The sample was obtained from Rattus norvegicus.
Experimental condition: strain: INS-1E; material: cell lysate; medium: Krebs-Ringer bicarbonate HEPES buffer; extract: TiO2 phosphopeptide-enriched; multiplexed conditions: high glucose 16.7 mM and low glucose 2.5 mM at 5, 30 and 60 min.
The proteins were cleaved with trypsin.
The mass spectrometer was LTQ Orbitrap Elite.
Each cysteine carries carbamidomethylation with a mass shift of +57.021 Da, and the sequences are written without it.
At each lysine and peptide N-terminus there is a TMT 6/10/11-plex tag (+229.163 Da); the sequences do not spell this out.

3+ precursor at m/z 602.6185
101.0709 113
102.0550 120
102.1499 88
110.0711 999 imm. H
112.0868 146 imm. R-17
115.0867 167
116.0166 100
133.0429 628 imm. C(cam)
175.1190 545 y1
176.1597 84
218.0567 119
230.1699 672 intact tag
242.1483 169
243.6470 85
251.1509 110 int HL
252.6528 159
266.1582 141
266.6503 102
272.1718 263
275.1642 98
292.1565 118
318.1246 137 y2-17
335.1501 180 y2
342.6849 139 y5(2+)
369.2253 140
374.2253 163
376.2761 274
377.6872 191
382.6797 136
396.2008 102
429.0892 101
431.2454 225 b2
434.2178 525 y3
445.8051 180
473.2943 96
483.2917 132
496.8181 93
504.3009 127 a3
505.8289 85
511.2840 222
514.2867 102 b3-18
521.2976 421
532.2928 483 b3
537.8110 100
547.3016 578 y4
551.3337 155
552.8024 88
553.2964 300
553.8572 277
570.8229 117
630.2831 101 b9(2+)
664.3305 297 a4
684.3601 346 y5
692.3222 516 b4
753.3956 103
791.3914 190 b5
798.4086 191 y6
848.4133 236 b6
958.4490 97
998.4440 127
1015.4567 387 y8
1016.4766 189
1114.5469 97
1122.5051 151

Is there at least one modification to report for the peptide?
Negative.

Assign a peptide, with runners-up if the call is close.
- SNTCVGCNHLVCR: 99%

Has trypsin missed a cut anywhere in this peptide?
It has none.

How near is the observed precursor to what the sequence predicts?
Error +0.2 ppm vs. calculated m/z 602.6184.

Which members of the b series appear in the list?
b2, b3, b4, b5, b6 and b9.

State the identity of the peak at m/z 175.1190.
The ion y1 gives the peak at m/z 175.1190; it corresponds to the last residue (R), charge 1+.